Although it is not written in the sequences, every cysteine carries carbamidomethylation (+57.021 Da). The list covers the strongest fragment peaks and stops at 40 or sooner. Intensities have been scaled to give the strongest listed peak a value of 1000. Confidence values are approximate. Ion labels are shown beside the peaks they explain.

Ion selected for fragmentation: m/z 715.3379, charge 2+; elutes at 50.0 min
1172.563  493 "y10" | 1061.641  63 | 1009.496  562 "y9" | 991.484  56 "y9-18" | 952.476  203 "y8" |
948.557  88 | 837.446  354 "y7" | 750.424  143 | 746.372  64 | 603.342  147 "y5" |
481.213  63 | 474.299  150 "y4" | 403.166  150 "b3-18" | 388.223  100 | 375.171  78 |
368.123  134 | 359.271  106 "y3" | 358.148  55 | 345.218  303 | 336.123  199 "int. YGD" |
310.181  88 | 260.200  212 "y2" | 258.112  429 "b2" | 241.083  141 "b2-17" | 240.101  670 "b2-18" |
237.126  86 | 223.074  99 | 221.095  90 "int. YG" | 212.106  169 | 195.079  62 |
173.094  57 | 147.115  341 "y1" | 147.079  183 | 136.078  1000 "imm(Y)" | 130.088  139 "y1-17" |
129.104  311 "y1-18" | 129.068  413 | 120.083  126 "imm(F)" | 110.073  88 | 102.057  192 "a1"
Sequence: EQYGDSFEDVLK
P(correct): 0.99
Also possible: none in contention
Theoretical neutral mass: 1428.6409 Da
Share of listed intensity explained: 72%
Bond coverage: 9 of 11
Protein: Foldase protein PrsA (prsA, A0AAW9K2S6)
Protein positions: 84-95
Neutral mass: 1428.661 Da
Stretches of unproven order: E1-Q2, S6-F7

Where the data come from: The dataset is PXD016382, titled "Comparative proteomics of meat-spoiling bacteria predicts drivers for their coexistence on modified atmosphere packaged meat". Sample details: material: bacterial cells; medium: meat simulation medium; time: exponential growth phase. The peptides result from digestion with trypsin. These are HCD spectra acquired on Q Exactive HF-X.